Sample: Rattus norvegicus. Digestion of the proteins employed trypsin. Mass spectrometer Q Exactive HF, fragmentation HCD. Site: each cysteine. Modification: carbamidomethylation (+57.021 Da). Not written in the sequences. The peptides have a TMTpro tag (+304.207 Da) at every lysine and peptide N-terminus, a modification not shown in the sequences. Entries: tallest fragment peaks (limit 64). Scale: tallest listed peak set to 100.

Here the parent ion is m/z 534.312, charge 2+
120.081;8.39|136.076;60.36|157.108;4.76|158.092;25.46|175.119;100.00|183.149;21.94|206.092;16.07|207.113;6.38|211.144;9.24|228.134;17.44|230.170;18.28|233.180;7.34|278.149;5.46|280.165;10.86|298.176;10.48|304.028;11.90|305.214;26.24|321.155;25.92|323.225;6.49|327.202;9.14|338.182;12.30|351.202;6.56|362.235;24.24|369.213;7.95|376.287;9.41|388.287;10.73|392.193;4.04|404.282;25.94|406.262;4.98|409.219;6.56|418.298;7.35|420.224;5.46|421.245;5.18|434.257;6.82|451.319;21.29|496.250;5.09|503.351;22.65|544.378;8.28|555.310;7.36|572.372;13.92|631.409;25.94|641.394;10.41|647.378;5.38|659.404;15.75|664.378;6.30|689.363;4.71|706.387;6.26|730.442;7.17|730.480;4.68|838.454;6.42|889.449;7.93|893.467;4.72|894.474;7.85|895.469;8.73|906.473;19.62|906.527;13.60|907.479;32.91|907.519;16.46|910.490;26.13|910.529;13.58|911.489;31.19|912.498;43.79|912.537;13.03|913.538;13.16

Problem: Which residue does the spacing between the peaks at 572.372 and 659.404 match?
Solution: The match is serine (S): gap 87.032, residue mass 87.032.

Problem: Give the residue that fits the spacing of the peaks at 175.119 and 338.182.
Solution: With a residue mass of 163.063, tyrosine (Y) matches the gap of 163.063.

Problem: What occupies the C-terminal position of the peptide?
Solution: The residue is arginine (R).

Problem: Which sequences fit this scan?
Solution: {"GPLSAYR": "99%"}

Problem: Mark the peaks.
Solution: y1 175.119; y2 338.182; y3 409.219; y4 496.250; y6 706.387; b1 362.235; b3 572.372; b4 659.404; b5 730.442; y1-H2O 157.108; y1-NH3 158.092; y2-NH3 321.155; y3-NH3 392.193; y6-NH3 689.363; b4-H2O 641.394; a3 544.378; a4 631.409; internal-PLS-H2O 280.165; internal-PLS 298.176; internal-PLSA 369.213; Y immonium 136.076; whole tag 305.214

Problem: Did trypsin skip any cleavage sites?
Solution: Zero missed sites.

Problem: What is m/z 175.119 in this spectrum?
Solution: At m/z 175.119 the ion is y1, which denotes the last residue (R), charge 1+.

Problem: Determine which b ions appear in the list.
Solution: b1, b3, b4 and b5.